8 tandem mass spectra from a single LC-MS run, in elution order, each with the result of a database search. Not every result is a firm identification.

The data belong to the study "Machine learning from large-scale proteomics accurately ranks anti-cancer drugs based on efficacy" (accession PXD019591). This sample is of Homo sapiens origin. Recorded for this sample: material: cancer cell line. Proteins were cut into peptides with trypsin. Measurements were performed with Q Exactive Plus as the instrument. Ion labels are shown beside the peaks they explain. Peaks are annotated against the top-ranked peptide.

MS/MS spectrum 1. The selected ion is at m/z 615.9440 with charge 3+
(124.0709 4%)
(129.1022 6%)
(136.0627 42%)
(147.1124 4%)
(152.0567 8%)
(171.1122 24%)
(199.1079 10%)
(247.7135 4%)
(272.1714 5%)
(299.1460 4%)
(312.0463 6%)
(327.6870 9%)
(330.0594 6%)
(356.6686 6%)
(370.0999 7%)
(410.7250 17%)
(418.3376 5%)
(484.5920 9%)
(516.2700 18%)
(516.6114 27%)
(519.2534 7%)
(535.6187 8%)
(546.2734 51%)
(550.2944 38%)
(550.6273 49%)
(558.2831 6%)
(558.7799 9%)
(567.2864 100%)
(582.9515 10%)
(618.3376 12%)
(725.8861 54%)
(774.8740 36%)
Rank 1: unidentified

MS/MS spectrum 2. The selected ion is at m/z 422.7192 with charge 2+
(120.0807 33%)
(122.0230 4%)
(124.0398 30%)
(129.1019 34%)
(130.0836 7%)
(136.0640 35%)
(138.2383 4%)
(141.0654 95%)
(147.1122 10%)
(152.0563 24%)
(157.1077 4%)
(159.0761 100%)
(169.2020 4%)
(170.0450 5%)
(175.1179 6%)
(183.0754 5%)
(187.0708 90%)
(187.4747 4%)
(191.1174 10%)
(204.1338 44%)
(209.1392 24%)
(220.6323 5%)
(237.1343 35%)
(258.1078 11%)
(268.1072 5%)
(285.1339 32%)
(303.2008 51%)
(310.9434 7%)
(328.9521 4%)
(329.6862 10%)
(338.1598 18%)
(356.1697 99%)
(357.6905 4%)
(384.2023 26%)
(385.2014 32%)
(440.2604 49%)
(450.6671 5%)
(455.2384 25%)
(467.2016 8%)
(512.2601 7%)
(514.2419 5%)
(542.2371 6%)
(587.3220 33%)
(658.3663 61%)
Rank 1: unidentified

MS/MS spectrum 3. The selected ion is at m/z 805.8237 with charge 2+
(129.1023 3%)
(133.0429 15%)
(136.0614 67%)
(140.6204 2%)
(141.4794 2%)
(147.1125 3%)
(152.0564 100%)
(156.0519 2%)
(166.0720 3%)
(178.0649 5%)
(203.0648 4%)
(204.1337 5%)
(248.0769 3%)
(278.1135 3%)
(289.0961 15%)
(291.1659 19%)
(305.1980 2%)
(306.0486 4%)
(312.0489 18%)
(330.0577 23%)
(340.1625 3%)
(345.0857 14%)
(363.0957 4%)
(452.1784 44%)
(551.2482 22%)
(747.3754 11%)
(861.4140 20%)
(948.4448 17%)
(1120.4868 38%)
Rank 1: unassigned

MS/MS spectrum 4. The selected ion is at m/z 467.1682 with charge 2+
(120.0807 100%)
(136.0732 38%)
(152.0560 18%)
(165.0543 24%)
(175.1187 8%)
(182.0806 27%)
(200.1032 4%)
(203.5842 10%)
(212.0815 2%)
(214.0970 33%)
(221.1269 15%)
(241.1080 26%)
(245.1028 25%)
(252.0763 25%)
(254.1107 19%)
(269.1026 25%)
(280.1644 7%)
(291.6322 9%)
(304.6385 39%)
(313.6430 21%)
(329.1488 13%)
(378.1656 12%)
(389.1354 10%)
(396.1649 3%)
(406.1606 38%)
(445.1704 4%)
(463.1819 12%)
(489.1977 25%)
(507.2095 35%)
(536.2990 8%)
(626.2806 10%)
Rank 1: unknown

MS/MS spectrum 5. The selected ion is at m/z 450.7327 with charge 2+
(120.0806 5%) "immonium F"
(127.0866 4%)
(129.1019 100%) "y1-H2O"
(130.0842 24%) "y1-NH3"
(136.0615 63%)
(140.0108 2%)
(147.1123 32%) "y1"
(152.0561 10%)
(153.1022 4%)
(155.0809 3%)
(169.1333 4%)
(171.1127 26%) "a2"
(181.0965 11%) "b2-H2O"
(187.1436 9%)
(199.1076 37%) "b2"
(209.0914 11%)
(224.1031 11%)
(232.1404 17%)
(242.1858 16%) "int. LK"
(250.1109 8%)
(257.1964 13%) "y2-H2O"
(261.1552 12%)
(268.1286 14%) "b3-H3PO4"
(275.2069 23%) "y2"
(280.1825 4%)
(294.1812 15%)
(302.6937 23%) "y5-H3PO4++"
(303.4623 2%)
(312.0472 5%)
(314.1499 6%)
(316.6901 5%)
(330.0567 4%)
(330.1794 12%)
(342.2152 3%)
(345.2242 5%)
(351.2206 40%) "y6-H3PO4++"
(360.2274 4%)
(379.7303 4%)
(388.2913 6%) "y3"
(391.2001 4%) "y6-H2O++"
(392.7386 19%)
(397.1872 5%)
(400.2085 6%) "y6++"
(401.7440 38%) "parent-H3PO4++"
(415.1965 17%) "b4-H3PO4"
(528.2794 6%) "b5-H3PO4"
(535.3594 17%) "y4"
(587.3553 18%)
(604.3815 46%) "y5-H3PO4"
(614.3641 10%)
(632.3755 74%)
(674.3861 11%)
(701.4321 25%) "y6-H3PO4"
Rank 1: TPS[Phospho]FLKK
Certainty: 98%
Chemical formula: C39H66N9O13P | Theoretical neutral mass: 899.4518 Da | Mass error: -1.0 ppm | Share of listed intensity explained: 59%

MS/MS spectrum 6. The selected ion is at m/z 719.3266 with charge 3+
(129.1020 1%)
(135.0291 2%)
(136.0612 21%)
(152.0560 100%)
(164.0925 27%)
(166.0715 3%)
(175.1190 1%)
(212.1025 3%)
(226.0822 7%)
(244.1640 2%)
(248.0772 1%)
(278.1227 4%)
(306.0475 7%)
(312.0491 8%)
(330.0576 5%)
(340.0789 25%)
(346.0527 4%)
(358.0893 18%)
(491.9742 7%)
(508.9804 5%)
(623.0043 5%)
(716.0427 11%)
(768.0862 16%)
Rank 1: unassigned

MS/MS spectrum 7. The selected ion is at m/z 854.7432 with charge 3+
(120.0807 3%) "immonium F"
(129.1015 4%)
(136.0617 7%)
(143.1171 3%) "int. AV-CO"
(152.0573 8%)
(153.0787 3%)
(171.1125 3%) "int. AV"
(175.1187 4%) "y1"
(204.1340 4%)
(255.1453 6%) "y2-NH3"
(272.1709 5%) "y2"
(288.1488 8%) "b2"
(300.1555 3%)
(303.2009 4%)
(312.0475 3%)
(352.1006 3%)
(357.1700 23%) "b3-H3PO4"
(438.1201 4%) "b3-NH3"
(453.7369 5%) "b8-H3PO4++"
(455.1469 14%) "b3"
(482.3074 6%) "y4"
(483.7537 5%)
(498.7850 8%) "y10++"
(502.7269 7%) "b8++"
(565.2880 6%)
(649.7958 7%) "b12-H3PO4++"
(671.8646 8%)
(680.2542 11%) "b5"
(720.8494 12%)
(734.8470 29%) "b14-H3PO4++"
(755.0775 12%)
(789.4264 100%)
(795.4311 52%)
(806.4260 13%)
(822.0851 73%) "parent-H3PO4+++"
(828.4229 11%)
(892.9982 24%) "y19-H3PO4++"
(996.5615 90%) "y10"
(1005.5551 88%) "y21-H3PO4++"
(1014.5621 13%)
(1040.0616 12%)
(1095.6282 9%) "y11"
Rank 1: MRS[Phospho]PQPARPGS[Phospho]AAVPGAAFAPIPR
Certainty: 90%
Chemical formula: C106H174N34O34P2S | Theoretical neutral mass: 2561.2128 Da | Mass error: -1.9 ppm | Share of listed intensity explained: 60%

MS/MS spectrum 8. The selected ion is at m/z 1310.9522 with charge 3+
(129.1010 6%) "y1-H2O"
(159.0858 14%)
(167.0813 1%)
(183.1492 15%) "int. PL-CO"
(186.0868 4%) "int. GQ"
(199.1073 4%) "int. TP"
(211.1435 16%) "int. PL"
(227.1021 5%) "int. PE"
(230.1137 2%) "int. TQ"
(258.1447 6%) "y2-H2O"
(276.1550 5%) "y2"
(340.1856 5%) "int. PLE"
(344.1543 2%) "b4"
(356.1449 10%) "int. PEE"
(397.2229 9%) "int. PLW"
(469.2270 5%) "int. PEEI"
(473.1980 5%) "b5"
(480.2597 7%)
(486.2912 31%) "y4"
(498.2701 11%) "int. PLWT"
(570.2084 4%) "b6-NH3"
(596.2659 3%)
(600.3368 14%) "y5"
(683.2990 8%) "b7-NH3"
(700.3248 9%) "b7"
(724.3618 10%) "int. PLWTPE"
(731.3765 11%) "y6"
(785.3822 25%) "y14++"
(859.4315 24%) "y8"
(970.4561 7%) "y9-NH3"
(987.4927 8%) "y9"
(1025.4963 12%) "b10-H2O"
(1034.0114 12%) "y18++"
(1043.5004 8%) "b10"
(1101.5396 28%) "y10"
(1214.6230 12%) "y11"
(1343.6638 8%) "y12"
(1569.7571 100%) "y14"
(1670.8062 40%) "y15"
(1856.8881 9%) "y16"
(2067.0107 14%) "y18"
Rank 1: SAGQENLETLKS[Phospho]PETQAPLWTPEEINQGAMNPLEK
Certainty: 80%
Competing matches: SAGQENLETLKSPET[Phospho]QAPLWTPEEINQGAMNPLEK - 15%
The peaks do not settle the modification site.